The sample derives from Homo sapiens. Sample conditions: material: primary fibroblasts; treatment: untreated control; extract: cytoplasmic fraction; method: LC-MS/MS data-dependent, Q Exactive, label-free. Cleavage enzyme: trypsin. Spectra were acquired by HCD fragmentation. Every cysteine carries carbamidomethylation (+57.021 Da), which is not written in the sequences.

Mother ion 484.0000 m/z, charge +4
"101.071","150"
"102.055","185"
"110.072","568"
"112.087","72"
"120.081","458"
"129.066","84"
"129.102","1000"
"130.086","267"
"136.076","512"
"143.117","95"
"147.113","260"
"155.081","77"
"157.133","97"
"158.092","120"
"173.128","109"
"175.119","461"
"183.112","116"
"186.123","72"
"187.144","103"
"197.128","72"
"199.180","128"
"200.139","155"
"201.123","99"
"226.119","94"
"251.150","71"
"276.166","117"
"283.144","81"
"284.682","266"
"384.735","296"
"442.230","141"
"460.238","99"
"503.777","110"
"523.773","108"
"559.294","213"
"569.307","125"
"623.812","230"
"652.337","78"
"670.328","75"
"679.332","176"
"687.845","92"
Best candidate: KTETVQEACERELALR
Posterior probability: 0.90
Elemental formula: C79H137N25O29S; Calculated mass: 1931.9735 Da; Share of listed intensity explained: 28%; Cleavages seen: 6 of 15; Taxon: Homo sapiens; Neutral mass: 1931.971 Da; Stretches of unproven order: K1-T4, C9-L15
Identified fragments:
imm Q	101.07
imm E	102.06
imm R-NH3	112.09
y_1-NH3	158.09
y_1	175.12
b_4-H2O	442.23
b_4	460.24
y_8++	523.77
y_9++	559.29
y_10++	623.81
b_6-NH3	670.33
y_11-NH3++	679.33
y_11++	687.85